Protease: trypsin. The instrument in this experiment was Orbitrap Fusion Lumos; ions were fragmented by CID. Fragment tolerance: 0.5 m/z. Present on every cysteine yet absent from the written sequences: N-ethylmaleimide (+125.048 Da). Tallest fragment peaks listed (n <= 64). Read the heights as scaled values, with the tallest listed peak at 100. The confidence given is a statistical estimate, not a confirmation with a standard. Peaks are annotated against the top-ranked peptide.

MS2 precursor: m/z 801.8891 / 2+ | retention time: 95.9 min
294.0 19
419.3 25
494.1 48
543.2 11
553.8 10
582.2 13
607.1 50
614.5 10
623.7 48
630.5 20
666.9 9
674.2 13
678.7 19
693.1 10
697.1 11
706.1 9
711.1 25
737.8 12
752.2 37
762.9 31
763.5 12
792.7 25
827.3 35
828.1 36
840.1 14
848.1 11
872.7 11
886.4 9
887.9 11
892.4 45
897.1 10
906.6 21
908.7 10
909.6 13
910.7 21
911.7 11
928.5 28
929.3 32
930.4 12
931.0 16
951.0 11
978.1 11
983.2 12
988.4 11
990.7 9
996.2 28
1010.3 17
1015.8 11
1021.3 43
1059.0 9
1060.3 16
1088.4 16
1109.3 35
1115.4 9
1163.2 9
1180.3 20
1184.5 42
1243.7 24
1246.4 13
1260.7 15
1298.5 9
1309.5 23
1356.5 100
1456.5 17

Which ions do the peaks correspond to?
294.0 y2 | 494.1 y4 | 582.2 b5 | 607.1 y5 | 678.7 y12^2 | 693.1 b6-H2O | 706.1 y6 | 711.1 b6 | 752.2 y13^2 | 792.7 precursor-H2O^2 | 840.1 b7 | 892.4 y8 | 897.1 b8 | 978.1 b9-H2O | 996.2 b9 | 1021.3 y9 | 1109.3 b10 | 1180.3 b11 | 1184.5 y10 | 1309.5 b12 | 1356.5 y12 | 1456.5 b13

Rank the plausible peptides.
VFGDYEEGVLAEFK
Estimated confidence: very high, 99%